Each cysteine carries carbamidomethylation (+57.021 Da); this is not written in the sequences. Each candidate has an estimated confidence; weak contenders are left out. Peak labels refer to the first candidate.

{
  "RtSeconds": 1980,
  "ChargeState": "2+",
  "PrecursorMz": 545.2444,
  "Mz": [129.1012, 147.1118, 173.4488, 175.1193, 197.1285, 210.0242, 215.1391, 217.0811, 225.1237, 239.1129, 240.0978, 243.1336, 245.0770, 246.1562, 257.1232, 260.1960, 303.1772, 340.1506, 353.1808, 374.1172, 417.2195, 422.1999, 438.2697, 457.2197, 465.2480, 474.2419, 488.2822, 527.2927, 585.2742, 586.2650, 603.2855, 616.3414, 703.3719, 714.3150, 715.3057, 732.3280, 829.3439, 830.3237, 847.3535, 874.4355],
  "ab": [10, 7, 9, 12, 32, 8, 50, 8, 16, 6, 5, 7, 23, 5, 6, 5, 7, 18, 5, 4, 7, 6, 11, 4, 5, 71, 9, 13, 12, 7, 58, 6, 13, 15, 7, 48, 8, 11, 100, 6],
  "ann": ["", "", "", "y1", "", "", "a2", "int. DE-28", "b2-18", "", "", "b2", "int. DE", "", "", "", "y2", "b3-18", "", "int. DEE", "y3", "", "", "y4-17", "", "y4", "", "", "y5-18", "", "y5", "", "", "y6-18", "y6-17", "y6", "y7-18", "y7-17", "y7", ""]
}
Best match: ELDEEGNQR
Conf.: 0.99
Chemical formula: C42H68N14O20; Calculated mass: 1088.4734 Da; Share of listed intensity explained: 74%; From protein: Rho-associated protein kinase 1 (ROCK1, Q13464); Taxon: Homo sapiens; Observed mass: 1088.474 Da

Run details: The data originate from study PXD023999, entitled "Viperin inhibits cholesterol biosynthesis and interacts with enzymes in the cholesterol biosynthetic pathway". Material from Homo sapiens was analysed. Conditions of this sample: strain: HEK293T; material: cells; genotype: 3x-FLAG-viperin overexpression; treatment: anti-FLAG pull-down; extract: anti-FLAG immunoprecipitation. Digestion: trypsin. The measurements used Orbitrap Fusion as the mass spectrometer and HCD for fragmentation.